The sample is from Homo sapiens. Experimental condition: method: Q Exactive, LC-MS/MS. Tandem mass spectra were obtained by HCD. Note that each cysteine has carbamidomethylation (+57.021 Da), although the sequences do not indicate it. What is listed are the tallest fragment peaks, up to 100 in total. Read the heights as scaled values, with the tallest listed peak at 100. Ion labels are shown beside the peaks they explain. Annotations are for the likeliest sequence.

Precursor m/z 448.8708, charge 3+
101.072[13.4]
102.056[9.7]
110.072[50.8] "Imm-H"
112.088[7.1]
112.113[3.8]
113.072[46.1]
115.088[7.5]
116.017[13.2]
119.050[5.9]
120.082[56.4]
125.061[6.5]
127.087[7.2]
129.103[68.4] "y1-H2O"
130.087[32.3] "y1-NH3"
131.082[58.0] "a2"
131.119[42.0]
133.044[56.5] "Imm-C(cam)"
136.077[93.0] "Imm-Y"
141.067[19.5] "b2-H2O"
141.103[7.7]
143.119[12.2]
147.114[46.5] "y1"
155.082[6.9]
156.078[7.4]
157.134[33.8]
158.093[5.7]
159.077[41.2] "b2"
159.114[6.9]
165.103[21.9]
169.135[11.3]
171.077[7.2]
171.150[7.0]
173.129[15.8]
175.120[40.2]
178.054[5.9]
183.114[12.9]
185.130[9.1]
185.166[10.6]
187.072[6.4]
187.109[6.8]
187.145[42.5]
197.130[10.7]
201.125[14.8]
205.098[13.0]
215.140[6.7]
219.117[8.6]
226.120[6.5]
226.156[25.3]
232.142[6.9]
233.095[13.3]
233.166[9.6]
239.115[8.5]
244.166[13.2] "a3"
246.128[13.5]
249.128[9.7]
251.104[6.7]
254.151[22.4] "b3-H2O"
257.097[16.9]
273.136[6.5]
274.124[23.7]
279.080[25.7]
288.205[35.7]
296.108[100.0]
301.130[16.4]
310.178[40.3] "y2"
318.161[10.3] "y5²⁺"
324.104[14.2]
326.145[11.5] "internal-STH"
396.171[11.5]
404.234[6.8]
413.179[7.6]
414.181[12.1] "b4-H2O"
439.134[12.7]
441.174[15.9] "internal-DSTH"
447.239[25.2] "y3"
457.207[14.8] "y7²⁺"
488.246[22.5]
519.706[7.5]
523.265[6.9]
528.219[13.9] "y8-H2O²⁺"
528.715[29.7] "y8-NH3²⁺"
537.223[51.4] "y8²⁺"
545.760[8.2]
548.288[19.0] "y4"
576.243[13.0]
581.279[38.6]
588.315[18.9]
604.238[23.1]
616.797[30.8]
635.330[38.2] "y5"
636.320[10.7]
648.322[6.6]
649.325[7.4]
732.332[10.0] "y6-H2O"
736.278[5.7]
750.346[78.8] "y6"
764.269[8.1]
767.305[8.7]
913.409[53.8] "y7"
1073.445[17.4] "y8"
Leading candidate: GTICYDSTHYK, probability 99%
PTMs: only the fixed ones
Calculated mass: 1343.5816 Da
Cleavages seen: 9 of 10
Organism: Homo sapiens
Measured neutral mass: 1343.591 Da